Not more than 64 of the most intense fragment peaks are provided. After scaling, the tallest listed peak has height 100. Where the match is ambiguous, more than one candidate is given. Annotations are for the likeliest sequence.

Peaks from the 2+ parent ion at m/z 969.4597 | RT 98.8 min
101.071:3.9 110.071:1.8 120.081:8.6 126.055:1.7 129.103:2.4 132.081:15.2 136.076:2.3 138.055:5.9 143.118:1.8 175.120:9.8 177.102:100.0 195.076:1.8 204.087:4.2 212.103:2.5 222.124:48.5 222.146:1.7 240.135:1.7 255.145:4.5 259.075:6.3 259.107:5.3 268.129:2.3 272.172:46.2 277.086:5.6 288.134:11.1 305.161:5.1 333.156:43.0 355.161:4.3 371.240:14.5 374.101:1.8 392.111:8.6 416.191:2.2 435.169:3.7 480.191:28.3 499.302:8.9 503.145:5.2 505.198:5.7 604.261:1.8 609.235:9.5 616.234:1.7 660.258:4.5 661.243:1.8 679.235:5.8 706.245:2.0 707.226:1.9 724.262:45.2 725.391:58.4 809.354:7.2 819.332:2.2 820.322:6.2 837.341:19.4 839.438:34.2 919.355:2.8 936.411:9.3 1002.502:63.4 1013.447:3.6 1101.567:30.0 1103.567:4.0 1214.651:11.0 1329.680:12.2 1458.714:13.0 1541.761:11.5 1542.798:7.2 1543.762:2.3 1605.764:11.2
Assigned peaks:
m/z 175.120: y1 +R
m/z 272.172: y2 +P
m/z 371.240: y3 +V
m/z 499.302: y4 +Q
m/z 725.391: y6 +PE
m/z 839.438: y7 +N
m/z 1002.502: y8 +Y
m/z 1101.567: y9 +V
m/z 1214.651: y10 +L
m/z 1329.680: y11 +D
m/z 1458.714: y12 +E
m/z 1605.764: y13 +M[Oxidation]
m/z 333.156: b2 +[Carbamidomethyl]-FQ
m/z 480.191: b3 +M[Oxidation]
m/z 609.235: b4 +E
m/z 724.262: b5 +D
m/z 837.341: b6 +L
m/z 936.411: b7 +V
m/z 255.145: y2-NH3
m/z 1541.761: y13-CH4SO
m/z 416.191: b3-CH4SO
m/z 660.258: b5-CH4SO
m/z 706.245: b5-H2O
m/z 819.332: b6-H2O
m/z 820.322: b6-NH3
m/z 177.102: a1
m/z 305.161: a2
m/z 809.354: a6
m/z 212.103: internal-NP
m/z 259.075: internal-M[Oxidation]E-H2O
m/z 277.086: internal-M[Oxidation]E
m/z 355.161: internal-PEQ
m/z 374.101: internal-M[Oxidation]ED-H2O
m/z 392.111: internal-M[Oxidation]ED
m/z 505.198: internal-M[Oxidation]EDL
m/z 101.071: Q immonium
m/z 120.081: F immonium
m/z 136.076: Y immonium
Suggested sequence: [Carbamidomethyl]-FQM[Oxidation]EDLVYNPEQVPR [0.70]
Observed mass: 1936.905 Da

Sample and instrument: Taxonomy: Homo sapiens. Experimental condition: material: skin stratum corneum (tape strip); clinical group: actinic keratosis lesion. The proteins underwent trypsin digestion. The instrument was Q Exactive, and the fragmentation method was HCD.